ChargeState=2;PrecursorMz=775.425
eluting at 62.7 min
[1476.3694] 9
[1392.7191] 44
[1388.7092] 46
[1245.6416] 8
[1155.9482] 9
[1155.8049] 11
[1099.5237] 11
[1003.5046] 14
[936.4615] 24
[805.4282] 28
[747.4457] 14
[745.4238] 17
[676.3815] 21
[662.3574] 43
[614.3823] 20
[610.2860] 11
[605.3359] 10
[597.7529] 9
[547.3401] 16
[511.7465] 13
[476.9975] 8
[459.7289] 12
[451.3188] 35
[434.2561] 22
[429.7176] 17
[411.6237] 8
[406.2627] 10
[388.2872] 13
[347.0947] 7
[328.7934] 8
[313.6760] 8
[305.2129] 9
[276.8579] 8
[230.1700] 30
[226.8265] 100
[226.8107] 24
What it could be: {"[+304.2071]-ELEEMYK[+304.2071]": "99%"}
Molecular formula: C57[13C]14H114N10[15N]4O21S
Matched intensity: 32%
Bond coverage: 6 of 6
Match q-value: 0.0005
Species: Bdellovibrio bacteriovorus
Labelled peaks: 451.3188 (y1), 805.4282 (b4), 936.4615 (b5), 434.2561 (b1), 676.3815 (b3), 614.3823 (y2), 745.4238 (y3), 547.3401 (b2), 1003.5046 (y5), 1099.5237 (b6), 406.2627 (a1), 305.2129 (intact tag)

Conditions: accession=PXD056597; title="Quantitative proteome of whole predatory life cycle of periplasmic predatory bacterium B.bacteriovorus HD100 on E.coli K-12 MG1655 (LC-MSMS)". Source organism: Bdellovibrio bacteriovorus HD100. Enzymatic digestion was performed using trypsin. The instrument used was Orbitrap Fusion Lumos.